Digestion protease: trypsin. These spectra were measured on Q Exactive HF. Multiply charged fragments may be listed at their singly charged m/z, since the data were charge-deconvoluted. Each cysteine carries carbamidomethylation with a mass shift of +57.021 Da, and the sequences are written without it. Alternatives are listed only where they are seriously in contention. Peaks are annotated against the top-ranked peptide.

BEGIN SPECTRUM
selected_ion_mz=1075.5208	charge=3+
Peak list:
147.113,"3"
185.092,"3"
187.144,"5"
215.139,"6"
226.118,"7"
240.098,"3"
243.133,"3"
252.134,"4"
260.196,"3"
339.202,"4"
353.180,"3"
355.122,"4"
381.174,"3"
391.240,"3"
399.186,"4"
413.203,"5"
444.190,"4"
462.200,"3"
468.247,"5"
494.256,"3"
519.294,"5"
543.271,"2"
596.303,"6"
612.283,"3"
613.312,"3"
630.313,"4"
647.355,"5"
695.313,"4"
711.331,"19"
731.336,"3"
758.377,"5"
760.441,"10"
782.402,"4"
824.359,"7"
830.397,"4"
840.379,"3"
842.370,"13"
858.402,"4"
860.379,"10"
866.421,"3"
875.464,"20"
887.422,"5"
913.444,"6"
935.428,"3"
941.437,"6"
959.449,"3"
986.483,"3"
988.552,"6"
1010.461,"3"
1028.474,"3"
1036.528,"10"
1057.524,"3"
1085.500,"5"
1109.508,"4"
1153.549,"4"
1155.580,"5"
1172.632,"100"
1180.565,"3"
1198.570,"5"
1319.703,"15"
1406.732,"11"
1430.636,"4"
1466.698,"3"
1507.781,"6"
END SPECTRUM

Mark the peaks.
| m/z | ion |
|---|---|
| 147.113 | y1 +K |
| 260.196 | y2 +L |
| 391.240 | y3 +M |
| 519.294 | y4 +Q |
| 647.355 | y5 +Q |
| 760.441 | y6 +L |
| 875.464 | y7 +D |
| 988.552 | y8 +I |
| 1172.632 | y10 +PS |
| 1319.703 | y11 +F |
| 1406.732 | y12 +S |
| 1507.781 | y13 +T |
| 215.139 | b2 +TL |
| 462.200 | b4 +SC |
| 731.336 | b7 +PAT |
| 860.379 | b8 +E |
| 1085.500 | b10 +PQ |
| 1198.570 | b11 +I |
| 444.190 | b4-18 |
| 612.283 | b6-18 |
| 842.370 | b8-18 |
| 1180.565 | b11-18 |
| 187.144 | a2 |
| 185.092 | internal-PS |
| 226.118 | internal-PQ |
| 243.133 | internal-IE |
| 339.202 | internal-PQI |
| 399.186 | internal-PATE |
| 413.203 | internal-PSID |
| 468.247 | internal-EPQI |
| 596.303 | internal-PQIEQ |
| 711.331 | internal-PQIEQD |

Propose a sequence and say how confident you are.
TLSCPATEPQIEQDFTSFPSIDLQQMLK
Confidence in the match: 0.99

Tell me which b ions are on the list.
b2, b4, b7, b8, b10 and b11.

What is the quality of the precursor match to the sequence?
m/z calculated: 1075.5212. Resulting error: -0.4 ppm.

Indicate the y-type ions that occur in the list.
y1, y2, y3, y4, y5, y6, y7, y8, y10, y11, y12 and y13.